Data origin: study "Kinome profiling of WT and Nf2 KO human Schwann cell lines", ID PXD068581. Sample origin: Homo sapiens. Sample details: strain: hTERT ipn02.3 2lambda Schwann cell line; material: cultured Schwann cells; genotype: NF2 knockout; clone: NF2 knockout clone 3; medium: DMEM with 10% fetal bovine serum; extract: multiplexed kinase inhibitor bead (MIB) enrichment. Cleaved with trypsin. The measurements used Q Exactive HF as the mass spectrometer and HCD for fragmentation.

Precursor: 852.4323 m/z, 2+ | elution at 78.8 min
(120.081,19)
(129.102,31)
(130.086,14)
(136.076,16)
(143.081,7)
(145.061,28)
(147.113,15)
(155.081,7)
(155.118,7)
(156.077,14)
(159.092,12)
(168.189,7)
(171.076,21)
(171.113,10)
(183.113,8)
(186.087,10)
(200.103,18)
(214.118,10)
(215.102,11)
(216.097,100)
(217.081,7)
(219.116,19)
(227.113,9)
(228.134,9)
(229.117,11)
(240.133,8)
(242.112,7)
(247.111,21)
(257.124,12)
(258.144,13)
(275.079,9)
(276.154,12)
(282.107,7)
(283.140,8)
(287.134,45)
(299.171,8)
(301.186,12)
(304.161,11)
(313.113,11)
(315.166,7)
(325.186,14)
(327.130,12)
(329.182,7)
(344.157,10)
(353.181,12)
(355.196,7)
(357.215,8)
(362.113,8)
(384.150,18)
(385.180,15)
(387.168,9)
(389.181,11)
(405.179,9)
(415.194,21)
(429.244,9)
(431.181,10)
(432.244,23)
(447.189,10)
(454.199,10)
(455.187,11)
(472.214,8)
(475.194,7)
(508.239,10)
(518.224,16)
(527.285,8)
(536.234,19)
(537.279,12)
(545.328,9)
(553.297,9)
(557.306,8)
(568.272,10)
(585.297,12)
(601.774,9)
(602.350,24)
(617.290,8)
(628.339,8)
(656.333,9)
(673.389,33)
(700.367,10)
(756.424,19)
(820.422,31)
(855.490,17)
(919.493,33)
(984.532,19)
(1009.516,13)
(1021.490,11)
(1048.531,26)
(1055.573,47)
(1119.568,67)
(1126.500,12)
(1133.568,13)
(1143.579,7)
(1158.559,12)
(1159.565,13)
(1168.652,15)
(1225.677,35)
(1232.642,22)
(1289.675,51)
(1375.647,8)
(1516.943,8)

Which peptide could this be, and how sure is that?
SGAAQGLAEVM[Oxidation]AGLGVEK [0.99]

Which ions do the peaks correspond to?
129.102 y1-18, 130.086 y1-17, 143.081 internal AA, 145.061 b2, 147.113 y1, 171.113 internal GL, 186.087 internal QG, 200.103 internal AQ, 216.097 b3, 219.116 internal VM[Oxidation]-28, 228.134 internal GLG, 229.117 internal EV, 247.111 internal VM[Oxidation], 257.124 internal AQG, 258.144 y2-18, 276.154 y2, 287.134 b4, 299.171 internal QGL, 357.215 y3-18, 415.194 b5, 432.244 y4, 447.189 internal AEVM[Oxidation], 454.199 b6-18, 455.187 b6-17, 472.214 b6, 545.328 y5, 557.306 a7, 568.272 b7-17, 585.297 b7, 602.350 y6, 628.339 a8, 656.333 b8, 673.389 y7, 700.367 y14-18^2, 756.424 y8-64, 820.422 y8, 855.490 y9-64, 919.493 y9, 984.532 y10-64, 1048.531 y10, 1055.573 y11-64, 1119.568 y11, 1168.652 y12-64, 1225.677 y13-64, 1232.642 y12, 1289.675 y13

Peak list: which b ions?
b2, b3, b4, b5, b6, b7 and b8.

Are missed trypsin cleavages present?
No missed sites.